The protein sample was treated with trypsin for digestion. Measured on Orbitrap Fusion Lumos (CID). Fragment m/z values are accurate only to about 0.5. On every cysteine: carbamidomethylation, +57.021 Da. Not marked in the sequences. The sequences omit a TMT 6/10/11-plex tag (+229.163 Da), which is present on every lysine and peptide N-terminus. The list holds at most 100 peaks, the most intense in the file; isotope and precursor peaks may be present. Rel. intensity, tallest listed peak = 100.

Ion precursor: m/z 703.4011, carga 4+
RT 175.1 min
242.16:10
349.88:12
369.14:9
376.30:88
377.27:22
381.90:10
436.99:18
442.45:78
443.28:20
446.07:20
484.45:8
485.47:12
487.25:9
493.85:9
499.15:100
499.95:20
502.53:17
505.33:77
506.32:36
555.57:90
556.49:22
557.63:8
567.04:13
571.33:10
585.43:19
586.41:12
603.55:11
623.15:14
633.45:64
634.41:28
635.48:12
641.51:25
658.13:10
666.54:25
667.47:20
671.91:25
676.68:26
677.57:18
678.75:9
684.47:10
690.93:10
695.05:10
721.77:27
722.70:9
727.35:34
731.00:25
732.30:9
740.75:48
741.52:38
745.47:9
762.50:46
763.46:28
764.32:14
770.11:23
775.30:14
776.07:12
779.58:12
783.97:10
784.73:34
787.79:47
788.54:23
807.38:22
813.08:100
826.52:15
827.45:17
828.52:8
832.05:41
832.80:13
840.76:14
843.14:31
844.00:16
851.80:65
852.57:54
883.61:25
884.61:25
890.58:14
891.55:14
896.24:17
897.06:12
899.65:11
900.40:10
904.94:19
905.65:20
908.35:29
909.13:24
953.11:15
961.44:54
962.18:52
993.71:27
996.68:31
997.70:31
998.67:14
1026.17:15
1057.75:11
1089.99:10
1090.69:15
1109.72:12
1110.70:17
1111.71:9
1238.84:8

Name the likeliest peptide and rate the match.
1) VQQLQGLLQNQSLQLQEQEK (very high)

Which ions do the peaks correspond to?
y1: 376.30
y1 13C: 377.27
y4^2: 381.90
y6^2: 502.53
y2: 505.33
b3: 585.43
y3: 633.45
y3 13C: 634.41
y9^2: 666.54
b10^2: 676.68
b11^2: 740.75
y4-NH3: 745.47
y4: 762.50
y4 13C: 763.46
b12^2: 783.97
y11^2: 787.79
b5: 826.52
b13^2: 840.76
y12^2: 851.80
b6: 883.61
y5: 890.58
y13^2: 908.35
b15^2: 961.44
b7: 996.68
b8: 1109.72